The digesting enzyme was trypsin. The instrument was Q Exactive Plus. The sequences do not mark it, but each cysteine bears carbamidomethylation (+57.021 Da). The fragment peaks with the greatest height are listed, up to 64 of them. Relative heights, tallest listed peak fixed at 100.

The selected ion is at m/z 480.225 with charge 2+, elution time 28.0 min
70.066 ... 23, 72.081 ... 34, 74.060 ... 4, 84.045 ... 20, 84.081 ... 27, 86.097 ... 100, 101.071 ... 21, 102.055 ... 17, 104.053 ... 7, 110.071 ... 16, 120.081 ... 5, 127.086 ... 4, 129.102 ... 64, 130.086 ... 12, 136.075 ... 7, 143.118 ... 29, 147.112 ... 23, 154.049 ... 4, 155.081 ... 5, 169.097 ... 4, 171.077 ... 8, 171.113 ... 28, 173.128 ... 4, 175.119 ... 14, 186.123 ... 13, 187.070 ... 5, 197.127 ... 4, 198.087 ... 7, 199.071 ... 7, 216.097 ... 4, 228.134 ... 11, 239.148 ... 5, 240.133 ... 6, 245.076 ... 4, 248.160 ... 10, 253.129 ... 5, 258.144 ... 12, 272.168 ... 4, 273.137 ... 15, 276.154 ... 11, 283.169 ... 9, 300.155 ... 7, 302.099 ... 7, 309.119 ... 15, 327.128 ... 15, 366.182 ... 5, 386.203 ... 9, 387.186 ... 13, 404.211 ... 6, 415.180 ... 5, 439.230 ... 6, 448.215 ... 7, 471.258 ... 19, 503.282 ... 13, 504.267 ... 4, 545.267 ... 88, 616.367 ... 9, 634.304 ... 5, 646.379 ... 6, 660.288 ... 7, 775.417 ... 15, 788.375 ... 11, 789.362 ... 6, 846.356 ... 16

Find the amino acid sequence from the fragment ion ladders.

The precursor, m/z 480.225 with charge state 2+, has neutral mass 958.435 Da.

y series, reading in from the C-terminus, initial value water plus a proton (19.018):
y1 175.119: +156.101 = R
y 448.215: +273.096 = a gap that may be C(+57.02) + L/I, or S + W (this step gives no order)
y 545.267: +97.052 = P
y 660.288: +115.021 = D
y 846.356: +186.068 = a gap that may be W, or A + D, or E + G (this step gives no order)
MH+ minus the last y ion: 113.09 = L/I

Here is the b series, read from the N-terminus and starting from a proton (1.007):
b2 171.113: +170.106 = a gap that may be A + V, or G + L/I (this step gives no order)
b3 300.155: +129.042 = E
b4 415.180: +115.025 = D

Given the precursor mass, the b ion at 171.113 and the y ion at 846.356 break bonds that are 57.02 apart: G

Partial sequence: LGEDP<273.096>R. L is written for L/I.

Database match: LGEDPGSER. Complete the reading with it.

273.096 = GSE (calculated 273.096)
Whole peptide: calculated 958.436 Da, measured 958.435.

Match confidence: 99%
Peak identities:
* 175.119 = y1
* 448.215 = y4
* 545.267 = y5
* 273.137 = y5²⁺
* 660.288 = y6
* 846.356 = y8
* 171.113 = b2
* 300.155 = b3
* 415.180 = b4
* 216.097 = y4-NH3²⁺
* 143.118 = a2
* 387.186 = a4
* 302.099 = internal-GED
* 70.066 = immonium P
* 84.045 = immonium E-H2O
* 86.097 = immonium L/I
* 102.055 = immonium E